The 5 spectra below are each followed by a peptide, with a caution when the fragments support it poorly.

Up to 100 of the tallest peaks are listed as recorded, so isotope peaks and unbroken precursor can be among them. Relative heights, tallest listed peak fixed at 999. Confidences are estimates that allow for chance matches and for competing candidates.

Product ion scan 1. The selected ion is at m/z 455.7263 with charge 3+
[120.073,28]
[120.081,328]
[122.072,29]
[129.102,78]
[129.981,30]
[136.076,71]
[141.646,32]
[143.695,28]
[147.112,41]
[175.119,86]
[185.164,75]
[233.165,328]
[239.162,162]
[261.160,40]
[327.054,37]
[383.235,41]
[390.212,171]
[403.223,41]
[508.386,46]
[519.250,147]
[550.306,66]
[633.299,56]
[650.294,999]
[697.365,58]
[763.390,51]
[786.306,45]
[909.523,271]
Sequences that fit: no reliable match
Precursor neutral mass: 1364.157 Da

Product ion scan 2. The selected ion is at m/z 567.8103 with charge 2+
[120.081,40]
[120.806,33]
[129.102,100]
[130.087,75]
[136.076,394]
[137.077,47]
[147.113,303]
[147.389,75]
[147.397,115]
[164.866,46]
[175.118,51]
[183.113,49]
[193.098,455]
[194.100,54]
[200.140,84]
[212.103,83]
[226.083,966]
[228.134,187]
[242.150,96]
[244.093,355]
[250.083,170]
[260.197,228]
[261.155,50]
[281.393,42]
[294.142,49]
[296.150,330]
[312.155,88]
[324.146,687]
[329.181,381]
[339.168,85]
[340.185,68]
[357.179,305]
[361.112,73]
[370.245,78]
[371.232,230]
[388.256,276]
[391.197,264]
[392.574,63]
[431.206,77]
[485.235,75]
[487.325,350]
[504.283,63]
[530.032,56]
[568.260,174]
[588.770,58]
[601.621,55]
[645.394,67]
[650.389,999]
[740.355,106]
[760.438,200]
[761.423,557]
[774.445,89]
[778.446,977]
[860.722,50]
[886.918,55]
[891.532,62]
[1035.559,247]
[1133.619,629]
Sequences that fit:
1. (ac)-SNIQYVQIK, 99%
Precursor error: -1.8 ppm
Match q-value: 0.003
From protein: SOSS complex subunit B homolog (LOC113494403, A0A7E5VJP9)
Precursor neutral mass: 1133.606 Da
Fragment annotation: 147.113 (y_1), 260.197 (y_2), 388.256 (y_3), 487.325 (y_4), 650.389 (y_5), 778.446 (y_6), 891.532 (y_7), 244.093 (b_2), 357.179 (b_3), 485.235 (b_4), 129.102 (y_1-H2O), 130.087 (y_1-NH3), 370.245 (y_3-H2O), 371.232 (y_3-NH3), 761.423 (y_6-NH3), 226.083 (b_2-H2O), 339.168 (b_3-H2O), 329.181 (a_3), 200.140 (int. NI-CO), 228.134 (int. NI), 242.150 (int. IQ), 391.197 (int. QYV), 504.283 (int. IQYV), 136.076 (imm. Y)

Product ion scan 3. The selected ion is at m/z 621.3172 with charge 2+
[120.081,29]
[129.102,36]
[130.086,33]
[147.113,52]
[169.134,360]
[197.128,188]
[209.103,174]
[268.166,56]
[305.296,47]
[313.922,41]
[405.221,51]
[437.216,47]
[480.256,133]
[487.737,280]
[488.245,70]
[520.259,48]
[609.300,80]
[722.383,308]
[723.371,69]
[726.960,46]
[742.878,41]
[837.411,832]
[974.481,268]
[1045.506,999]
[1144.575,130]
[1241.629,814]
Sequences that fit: no reliable match
Precursor neutral mass: 1240.620 Da

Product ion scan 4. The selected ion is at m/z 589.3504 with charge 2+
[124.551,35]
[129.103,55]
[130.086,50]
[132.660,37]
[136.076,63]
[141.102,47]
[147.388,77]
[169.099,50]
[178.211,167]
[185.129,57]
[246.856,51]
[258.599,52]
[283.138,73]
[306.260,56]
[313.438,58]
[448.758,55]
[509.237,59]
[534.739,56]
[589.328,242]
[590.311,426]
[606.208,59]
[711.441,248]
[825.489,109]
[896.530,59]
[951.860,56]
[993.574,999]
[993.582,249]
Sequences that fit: unassigned
Precursor neutral mass: 1176.686 Da

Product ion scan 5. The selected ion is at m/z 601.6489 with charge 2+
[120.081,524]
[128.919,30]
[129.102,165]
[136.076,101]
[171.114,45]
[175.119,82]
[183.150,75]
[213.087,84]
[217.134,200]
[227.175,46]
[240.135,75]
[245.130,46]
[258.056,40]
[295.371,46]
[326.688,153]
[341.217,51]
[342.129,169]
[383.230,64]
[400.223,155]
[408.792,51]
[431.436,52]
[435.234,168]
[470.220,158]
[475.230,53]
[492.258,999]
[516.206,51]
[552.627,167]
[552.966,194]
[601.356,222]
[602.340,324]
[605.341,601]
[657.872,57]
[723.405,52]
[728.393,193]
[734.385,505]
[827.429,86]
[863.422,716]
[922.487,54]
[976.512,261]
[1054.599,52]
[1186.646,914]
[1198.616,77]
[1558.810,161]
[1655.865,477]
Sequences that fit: unassigned
Precursor neutral mass: 1201.283 Da

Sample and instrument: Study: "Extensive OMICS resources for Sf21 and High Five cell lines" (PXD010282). Species listed for the study: Spodoptera frugiperda and Trichoplusia ni. The sample was digested using trypsin. The software merged each recognised isotope cluster into one peak at charge 1.